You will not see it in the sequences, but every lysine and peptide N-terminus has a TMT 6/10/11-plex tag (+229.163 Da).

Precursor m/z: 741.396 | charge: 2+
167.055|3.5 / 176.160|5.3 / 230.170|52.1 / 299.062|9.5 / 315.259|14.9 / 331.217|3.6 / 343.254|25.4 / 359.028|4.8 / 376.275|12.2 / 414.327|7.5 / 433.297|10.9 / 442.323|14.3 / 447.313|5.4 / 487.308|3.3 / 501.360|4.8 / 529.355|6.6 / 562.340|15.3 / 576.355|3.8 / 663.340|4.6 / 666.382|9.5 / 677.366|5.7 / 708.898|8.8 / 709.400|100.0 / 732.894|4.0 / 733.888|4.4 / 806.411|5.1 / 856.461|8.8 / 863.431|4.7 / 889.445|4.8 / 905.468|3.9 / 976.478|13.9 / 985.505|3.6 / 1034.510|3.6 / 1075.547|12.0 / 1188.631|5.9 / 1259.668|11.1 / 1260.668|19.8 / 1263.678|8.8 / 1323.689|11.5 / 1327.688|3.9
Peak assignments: 376.275 -> y1 | 433.297 -> y2 | 562.340 -> y3 | 677.366 -> y4 | 806.411 -> y5 | 343.254 -> b1 | 442.323 -> b2 | 529.355 -> b3 | 889.445 -> y6-CH4SO | 976.478 -> y7-CH4SO | 1075.547 -> y8-CH4SO | 856.461 -> b6-CH4SO | 985.505 -> b7-CH4SO | 315.259 -> a1 | 414.327 -> a2 | 501.360 -> a3 | 709.400 -> parent-CH4SO(2+) | 230.170 -> tag ion
Candidate peptides:
* LVSM(ox)EDEGK, 0.99
PTMs: oxidation on M4 | Chemical formula: C57[13C]8H110N12[15N]2O22S | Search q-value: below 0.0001 | Order taken from the database: none

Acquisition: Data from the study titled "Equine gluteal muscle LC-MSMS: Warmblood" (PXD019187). Material from Equus caballus was analysed. Experimental condition: strain: Warmblood; material: gluteus medius muscle; mixed groups: myofibrillar myopathy and control horses in one TMT10 set; extract: RIPA buffer protein extract, tryptic peptides. Proteolytic enzyme: trypsin. Instrument | Q Exactive HF.